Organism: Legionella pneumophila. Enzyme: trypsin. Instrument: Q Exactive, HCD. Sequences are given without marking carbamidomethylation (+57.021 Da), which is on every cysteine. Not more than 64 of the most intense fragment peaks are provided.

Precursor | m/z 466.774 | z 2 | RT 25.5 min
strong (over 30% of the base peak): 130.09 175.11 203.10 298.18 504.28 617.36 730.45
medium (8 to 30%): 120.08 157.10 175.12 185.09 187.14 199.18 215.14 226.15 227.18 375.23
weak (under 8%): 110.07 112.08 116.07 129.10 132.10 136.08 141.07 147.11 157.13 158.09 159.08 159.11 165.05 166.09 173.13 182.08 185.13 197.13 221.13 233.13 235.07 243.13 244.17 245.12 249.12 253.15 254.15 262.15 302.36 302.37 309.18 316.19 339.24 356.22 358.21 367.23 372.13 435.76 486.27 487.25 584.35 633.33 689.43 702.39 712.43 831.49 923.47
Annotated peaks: 158.09 -> y1-NH3, 175.11 -> a2, 175.12 -> y1, 185.09 -> b2-H2O, 187.14 -> int(TL-CO), 197.13 -> int(TL-H2O), 199.18 -> int(LI-CO), 203.10 -> b2, 215.14 -> int(TL), 227.18 -> int(LI), 243.13 -> int(IE), 245.12 -> y2-NH3, 262.15 -> y2, 298.18 -> b3-H2O, 309.18 -> y5^2, 316.19 -> b3, 356.22 -> int(LIE), 358.21 -> y3-NH3, 375.23 -> y3, 486.27 -> y4-H2O, 487.25 -> y4-NH3, 504.28 -> y4, 617.36 -> y5, 712.43 -> y6-H2O, 730.45 -> y6, 831.49 -> y7
Ranking:
1) TTLIELSR (prob. 0.99)
Modifications: none | Molecular formula: C40H73N11O14 | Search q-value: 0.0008